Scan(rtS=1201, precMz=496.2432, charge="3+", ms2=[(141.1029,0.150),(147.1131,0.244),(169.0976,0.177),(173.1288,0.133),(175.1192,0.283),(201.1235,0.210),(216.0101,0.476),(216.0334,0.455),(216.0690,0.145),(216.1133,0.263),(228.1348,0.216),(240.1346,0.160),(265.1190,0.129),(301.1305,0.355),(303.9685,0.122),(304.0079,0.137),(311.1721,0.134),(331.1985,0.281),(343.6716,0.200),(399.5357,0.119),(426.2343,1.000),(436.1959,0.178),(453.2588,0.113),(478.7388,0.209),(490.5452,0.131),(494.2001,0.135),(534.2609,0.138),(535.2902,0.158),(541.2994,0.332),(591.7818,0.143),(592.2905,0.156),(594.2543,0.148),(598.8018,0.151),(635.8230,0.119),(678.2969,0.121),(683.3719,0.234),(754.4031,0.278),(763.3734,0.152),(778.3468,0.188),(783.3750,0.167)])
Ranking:
- ESSNLRNPEEPSK: 99%
Chemical formula: C60H99N19O25 | Monoisotopic mass: 1485.7059 Da | Error: +1.2 ppm | Matched intensity: 16% | Backbone bonds with an ion: 6 of 12 | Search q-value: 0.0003 | Protein match: Rab proteins geranylgeranyltransferase component A (CHM, F1MS24) | Residues: 641-653 | Protein's organism: Bos taurus | Measured neutral mass: 1485.708 Da | Stretches of unproven order: E1-S2, S3-N4, R6-N7, P8-E10, P11-S12
Peak assignments:
| m/z | ion |
|---|---|
| 147.1131 | y1 |
| 331.1985 | y3 |
| 343.6716 | y6^2+ |
| 478.7388 | y8^2+ |
| 535.2902 | y9^2+ |
| 635.8230 | y11^2+ |
| 783.3750 | b7-18 |

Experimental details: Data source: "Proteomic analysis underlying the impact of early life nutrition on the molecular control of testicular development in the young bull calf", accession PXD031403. This sample is of Bos taurus origin. Conditions of this sample: material: testes parenchyma. Proteins were subjected to digestion with trypsin. Fragmentation: HCD; instrument: Q Exactive.